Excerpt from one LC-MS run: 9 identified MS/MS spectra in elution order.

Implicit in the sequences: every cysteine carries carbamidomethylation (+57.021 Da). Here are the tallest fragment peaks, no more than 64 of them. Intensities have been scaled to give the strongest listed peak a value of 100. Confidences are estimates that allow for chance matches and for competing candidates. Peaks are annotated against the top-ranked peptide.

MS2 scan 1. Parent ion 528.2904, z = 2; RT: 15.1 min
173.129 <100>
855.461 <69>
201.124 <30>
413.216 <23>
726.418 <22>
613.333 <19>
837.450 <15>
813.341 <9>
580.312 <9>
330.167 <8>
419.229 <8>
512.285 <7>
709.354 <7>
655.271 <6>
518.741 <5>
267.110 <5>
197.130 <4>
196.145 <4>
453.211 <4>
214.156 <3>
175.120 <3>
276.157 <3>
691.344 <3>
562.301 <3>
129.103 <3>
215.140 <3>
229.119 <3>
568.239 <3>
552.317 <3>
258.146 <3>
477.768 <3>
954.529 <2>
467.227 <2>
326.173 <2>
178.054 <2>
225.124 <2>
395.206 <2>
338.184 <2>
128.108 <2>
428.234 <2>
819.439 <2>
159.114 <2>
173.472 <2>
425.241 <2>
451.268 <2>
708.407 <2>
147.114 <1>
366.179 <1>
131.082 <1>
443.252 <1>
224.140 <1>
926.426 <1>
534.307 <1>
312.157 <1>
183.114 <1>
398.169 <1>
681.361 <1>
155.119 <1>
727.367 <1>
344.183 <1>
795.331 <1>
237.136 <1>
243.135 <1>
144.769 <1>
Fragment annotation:
147.114: y1 +K
276.157: y2 +E
413.216: y3 +H
512.285: y4 +V
613.333: y5 +T
726.418: y6 +L
855.461: y7 +E
428.234: y7²⁺
954.529: y8 +V
477.768: y8²⁺
201.124: b2 +TV
330.167: b3 +E
443.252: b4 +L
129.103: y1-H2O
258.146: y2-H2O
395.206: y3-H2O
708.407: y6-H2O
837.450: y7-H2O
419.229: y7-H2O²⁺
183.114: b2-H2O
312.157: b3-H2O
425.241: b4-H2O
173.129: a2
197.130: int LT-H2O
215.140: int LT
225.124: int EL-H2O
229.119: int VE
237.136: int VH
243.135: int EL
267.110: int HE
326.173: int ELT-H2O
338.184: int TVH
344.183: int ELT
366.179: int VHE
451.268: int LTVH
467.227: int TVHE
Proposed sequence: TVELTVHEK
Assignment confidence: 99%
Next best: nothing close
Precursor error: +0.4 ppm | Order not fixed by the main ion series: none

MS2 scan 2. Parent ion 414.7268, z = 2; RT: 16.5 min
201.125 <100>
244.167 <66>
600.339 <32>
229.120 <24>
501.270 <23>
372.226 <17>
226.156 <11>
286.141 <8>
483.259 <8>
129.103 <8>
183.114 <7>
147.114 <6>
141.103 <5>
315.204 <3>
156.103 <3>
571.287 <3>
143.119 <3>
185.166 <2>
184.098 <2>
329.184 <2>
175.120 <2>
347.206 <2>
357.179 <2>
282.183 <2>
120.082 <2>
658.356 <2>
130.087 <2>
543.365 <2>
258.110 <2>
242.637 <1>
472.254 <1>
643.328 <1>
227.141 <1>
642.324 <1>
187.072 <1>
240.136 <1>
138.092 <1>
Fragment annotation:
147.114: y1 +K
244.167: y2 +P
315.204: y3 +A
372.226: y4 +G
501.270: y5 +E
600.339: y6 +V
229.120: b2 +DL
129.103: y1-H2O
130.087: y1-NH3
226.156: y2-H2O
227.141: y2-NH3
483.259: y5-H2O
201.125: a2
187.072: int EG
258.110: int EGA
286.141: int VEG
357.179: int VEGA
Proposed sequence: DLVEGAPK
Assignment confidence: 99%
Next best: nothing close
Precursor error: +0.2 ppm | Order not fixed by the main ion series: D1-L2

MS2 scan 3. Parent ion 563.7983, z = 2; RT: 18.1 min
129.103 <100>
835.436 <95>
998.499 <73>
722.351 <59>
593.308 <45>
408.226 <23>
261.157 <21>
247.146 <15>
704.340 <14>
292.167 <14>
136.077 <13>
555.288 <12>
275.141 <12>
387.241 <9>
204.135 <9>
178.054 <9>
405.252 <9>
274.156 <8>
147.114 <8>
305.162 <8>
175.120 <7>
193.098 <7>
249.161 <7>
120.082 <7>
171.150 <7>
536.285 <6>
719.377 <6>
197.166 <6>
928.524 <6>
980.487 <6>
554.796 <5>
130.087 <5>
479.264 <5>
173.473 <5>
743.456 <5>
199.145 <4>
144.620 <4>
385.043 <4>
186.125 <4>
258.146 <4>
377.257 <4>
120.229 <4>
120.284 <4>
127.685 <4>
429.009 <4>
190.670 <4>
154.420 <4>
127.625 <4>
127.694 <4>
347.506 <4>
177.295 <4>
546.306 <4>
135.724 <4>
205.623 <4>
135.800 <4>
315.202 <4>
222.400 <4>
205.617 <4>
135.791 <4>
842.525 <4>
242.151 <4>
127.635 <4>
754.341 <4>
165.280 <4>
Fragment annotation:
147.114: y1 +K
204.135: y2 +G
261.157: y3 +G
408.226: y4 +F
479.264: y5 +A
536.285: y6 +G
593.308: y7 +G
722.351: y8 +E
835.436: y9 +I
998.499: y10 +Y
292.167: b2 +KY
405.252: b3 +I
719.377: b7
980.487: b10 +FGG
129.103: y1-H2O
130.087: y1-NH3
186.125: y2-H2O
704.340: y8-H2O
274.156: b2-H2O
275.141: b2-NH3
387.241: b3-H2O
377.257: a3
554.796: precursor-H2O²⁺
555.288: precursor-NH3²⁺
120.082: immonium F
136.077: immonium Y
Proposed sequence: KYIEGGAFGGK
Assignment confidence: 99%
Next best: nothing close
Precursor error: +0.2 ppm | Order not fixed by the main ion series: none

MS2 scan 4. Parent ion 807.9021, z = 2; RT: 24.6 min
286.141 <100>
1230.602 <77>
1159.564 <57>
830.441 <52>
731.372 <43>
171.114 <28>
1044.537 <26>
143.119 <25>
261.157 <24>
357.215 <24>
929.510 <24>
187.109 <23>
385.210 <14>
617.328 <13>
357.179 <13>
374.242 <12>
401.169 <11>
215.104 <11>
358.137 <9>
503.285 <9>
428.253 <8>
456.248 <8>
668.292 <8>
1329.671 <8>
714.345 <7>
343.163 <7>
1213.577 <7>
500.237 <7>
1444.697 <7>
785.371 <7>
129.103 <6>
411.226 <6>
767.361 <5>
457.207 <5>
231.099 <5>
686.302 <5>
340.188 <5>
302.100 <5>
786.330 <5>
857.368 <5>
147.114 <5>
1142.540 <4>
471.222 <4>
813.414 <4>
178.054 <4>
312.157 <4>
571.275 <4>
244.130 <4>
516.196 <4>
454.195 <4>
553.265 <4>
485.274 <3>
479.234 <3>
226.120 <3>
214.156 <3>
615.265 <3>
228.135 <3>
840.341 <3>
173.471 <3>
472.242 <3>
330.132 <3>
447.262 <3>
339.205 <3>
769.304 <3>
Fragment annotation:
147.114: y1 +K
261.157: y2 +N
374.242: y3 +I
503.285: y4 +E
617.328: y5 +N
731.372: y6 +N
830.441: y7 +V
929.510: y8 +V
1044.537: y9 +D
1159.564: y10 +D
1230.602: y11 +A
1329.671: y12 +V
1444.697: y13 +D
171.114: b2 +GL
286.141: b3 +D
385.210: b4 +V
456.248: b5 +A
571.275: b6 +D
686.302: b7 +D
785.371: b8 +V
129.103: y1-H2O
244.130: y2-NH3
357.215: y3-NH3
485.274: y4-H2O
714.345: y6-NH3
813.414: y7-NH3
1142.540: y10-NH3
1213.577: y11-NH3
553.265: b6-H2O
668.292: b7-H2O
767.361: b8-H2O
143.119: a2
428.253: a5
187.109: int DV-CO
215.104: int DV
228.135: int IN
302.100: int ADD
330.132: int DDV
357.179: int NEI
358.137: int NNE
401.169: int DVAD
457.207: int VNNE
471.222: int NNEI
Proposed sequence: GLDVADDVVNNEINK
Assignment confidence: 99%
Next best: nothing close
Precursor error: -0.0 ppm | Order not fixed by the main ion series: G1-L2

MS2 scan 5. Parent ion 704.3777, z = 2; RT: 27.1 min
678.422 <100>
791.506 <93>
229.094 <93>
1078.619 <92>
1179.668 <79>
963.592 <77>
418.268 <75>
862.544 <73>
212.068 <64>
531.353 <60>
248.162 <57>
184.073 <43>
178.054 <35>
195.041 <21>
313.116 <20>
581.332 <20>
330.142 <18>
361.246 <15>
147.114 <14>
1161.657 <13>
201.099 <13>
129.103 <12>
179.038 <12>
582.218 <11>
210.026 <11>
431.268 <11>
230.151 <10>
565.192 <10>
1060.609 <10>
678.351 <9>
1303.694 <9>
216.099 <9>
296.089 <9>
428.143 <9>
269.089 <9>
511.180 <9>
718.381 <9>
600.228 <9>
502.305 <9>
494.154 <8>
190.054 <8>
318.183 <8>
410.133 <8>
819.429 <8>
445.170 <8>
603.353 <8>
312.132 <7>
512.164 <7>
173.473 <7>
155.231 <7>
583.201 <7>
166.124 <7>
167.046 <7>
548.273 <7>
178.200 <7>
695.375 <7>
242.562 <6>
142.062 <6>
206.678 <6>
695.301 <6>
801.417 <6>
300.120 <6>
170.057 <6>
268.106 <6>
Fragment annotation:
147.114: y1 +K
248.162: y2 +T
361.246: y3 +I
418.268: y4 +G
531.353: y5 +L
678.422: y6 +F
791.506: y7 +L
862.544: y8 +A
963.592: y9 +T
1078.619: y10 +D
1179.668: y11 +T
229.094: b2 +NN
330.142: b3 +T
445.170: b4 +D
129.103: y1-H2O
230.151: y2-H2O
1060.609: y10-H2O
1161.657: y11-H2O
581.332: y11-H2O²⁺
212.068: b2-NH3
312.132: b3-H2O
313.116: b3-NH3
428.143: b4-NH3
600.228: b6-NH3
201.099: a2
695.375: precursor-H2O²⁺
216.099: int NT
318.183: int FLG
431.268: int LFLG
Proposed sequence: NNTDTALFLGITK
Assignment confidence: 99%
Next best: nothing close
Precursor error: +0.2 ppm | Order not fixed by the main ion series: none

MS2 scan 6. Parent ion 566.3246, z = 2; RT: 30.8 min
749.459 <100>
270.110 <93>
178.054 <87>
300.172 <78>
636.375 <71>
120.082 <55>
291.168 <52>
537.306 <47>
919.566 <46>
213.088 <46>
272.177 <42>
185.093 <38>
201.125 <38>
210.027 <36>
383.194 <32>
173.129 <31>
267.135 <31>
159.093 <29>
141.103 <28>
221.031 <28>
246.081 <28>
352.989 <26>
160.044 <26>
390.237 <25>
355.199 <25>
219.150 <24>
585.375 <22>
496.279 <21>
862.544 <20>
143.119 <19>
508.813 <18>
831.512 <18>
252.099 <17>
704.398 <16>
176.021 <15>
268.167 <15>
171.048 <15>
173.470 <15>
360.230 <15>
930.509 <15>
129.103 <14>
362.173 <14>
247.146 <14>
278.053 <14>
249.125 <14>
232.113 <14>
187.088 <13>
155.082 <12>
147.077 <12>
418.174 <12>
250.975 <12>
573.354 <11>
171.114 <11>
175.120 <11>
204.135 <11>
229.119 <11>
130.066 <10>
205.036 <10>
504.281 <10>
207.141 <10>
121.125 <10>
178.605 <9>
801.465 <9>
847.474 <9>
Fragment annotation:
204.135: y2 +GK
291.168: y3 +S
390.237: y4 +V
537.306: y5 +F
636.375: y6 +V
749.459: y7 +L
862.544: y8 +L
919.566: y9 +G
508.813: y10²⁺ +P
213.088: b2 +DP
270.110: b3 +G
383.194: b4 +L
496.279: b5 +L
129.103: y1-H2O
252.099: b3-H2O
185.093: a2
355.199: a4
143.119: int GL-CO
155.082: int PG
171.114: int GL
219.150: int VF-CO
247.146: int VF
268.167: int PGL
360.230: int LVF
120.082: immonium F
Proposed sequence: DPGLLVFVSGK
Assignment confidence: 99%
Next best: nothing close
Precursor error: +1.0 ppm | Order not fixed by the main ion series: G10-K11

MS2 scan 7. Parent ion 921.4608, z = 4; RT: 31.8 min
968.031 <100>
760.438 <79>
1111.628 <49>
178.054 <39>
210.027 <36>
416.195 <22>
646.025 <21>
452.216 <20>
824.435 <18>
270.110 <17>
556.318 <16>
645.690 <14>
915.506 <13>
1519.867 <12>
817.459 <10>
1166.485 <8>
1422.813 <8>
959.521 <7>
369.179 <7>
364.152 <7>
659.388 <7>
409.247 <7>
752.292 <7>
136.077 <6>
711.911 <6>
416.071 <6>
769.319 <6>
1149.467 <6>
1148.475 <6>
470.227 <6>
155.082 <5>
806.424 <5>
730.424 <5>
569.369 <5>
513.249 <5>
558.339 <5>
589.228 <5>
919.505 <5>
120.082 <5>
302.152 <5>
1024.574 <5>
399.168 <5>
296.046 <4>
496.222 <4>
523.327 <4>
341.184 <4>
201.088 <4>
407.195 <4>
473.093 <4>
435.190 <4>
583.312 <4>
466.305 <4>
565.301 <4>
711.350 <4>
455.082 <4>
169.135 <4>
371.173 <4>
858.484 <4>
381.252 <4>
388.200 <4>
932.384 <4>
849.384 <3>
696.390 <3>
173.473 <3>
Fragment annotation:
558.339: y5
659.388: y6 +T
730.424: y7 +A
858.484: y9 +GA
915.506: y10 +G
1111.628: y12 +PV
556.318: y12²⁺
1422.813: y15 +PTI
711.911: y15²⁺
1519.867: y16 +P
760.438: y16²⁺
817.459: y17²⁺ +N
919.505: y19²⁺ +GF
968.031: y20²⁺ +P
645.690: y20³⁺
1024.574: y21²⁺ +L
201.088: b2 +AE
364.152: b3 +Y
435.190: b4 +A
769.319: b7 +NGY
932.384: b8 +Y
1166.485: b10 +SF
959.521: y20-NH3²⁺
589.228: b6-NH3
752.292: b7-NH3
1148.475: b10-H2O
1149.467: b10-NH3
407.195: a4
155.082: int PG
270.110: int PGD
302.152: int FPG
369.179: int PGDV
409.247: int PPTI
416.195: int PGFN
470.227: int PGDVT
513.249: int PGFNP
583.312: int PGDVTL
120.082: immonium F
136.077: immonium Y
646.025: y20³⁺ iso1
Proposed sequence: AEYANGYYSFPGDVTLPGFNPPTIPVGGAATGTRPK
Assignment confidence: 99%
Next best: nothing close
Precursor error: +1.0 ppm | Order not fixed by the main ion series: A1-E2, N5-Y7, S9-F10, P11-T15, G18-F19, P22-I24, P25-V26, G28-A29, G32-K36

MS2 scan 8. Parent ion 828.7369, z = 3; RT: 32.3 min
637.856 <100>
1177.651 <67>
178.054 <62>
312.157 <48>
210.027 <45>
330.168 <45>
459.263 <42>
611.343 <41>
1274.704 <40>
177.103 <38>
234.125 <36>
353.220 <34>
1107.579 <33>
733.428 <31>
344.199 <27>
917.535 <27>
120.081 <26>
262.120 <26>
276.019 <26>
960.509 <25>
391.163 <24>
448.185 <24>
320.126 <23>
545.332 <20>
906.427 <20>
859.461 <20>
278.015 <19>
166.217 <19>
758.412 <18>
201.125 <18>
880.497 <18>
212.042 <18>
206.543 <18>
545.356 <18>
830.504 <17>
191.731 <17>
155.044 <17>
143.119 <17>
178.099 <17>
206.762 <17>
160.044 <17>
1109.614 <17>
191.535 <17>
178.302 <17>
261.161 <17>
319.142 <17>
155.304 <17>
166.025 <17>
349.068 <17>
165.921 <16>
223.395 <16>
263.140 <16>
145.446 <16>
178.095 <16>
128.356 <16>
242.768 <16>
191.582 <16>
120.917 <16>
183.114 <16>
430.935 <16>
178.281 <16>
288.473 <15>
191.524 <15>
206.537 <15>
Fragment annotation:
545.332: y5
830.504: y8 +TAI
917.535: y9 +S
1177.651: y11 +PY
1274.704: y12 +P
637.856: y12²⁺
262.120: b2 +NF
391.163: b3 +E
234.125: a2
320.126: int FDG
120.081: immonium F
Proposed sequence: NFEFDGITGDNPPYSTAIELGVK
Assignment confidence: 90%
Next best: nothing close
Precursor error: +1.3 ppm | Order not fixed by the main ion series: N1-F2, F4-N11, P13-Y14, T16-I18, E19-K23

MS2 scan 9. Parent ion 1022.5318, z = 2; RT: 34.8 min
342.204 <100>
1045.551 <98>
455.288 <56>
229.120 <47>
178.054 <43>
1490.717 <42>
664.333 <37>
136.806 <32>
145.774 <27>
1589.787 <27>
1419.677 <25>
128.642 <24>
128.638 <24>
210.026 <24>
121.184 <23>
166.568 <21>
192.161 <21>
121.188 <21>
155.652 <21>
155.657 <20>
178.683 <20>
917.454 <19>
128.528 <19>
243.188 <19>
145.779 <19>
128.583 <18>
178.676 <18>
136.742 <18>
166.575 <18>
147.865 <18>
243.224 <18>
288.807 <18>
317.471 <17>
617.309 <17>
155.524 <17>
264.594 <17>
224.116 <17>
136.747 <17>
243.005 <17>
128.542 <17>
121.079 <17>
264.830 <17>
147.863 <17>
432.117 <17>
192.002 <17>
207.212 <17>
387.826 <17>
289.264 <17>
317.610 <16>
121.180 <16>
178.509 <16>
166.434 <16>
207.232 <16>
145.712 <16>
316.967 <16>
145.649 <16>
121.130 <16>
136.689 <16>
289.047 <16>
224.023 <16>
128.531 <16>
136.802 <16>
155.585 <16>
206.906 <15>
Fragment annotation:
617.309: y5
1045.551: y9
1419.677: y12 +DCV
1490.717: y13 +A
1589.787: y14 +V
229.120: b2 +DI
342.204: b3 +L
455.288: b4 +L
Proposed sequence: DILLVADCVPFALADFHK
Assignment confidence: 90%
Next best: nothing close
Precursor error: -0.4 ppm | Order not fixed by the main ion series: D1-I2, D7-V9, P10-L13, A14-K18

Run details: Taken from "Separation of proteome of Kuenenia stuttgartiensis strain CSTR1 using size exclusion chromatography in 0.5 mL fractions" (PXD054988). The sample analysed here came from Candidatus Kuenenia stuttgartensis. Sample details: run type: fraction series; strain: CSTR1; material: cell extract; extract: size exclusion fraction F3 (0.5 mL); fraction: F3. Protease for the digest: trypsin. Acquisition details: instrument Orbitrap Fusion, fragmentation HCD.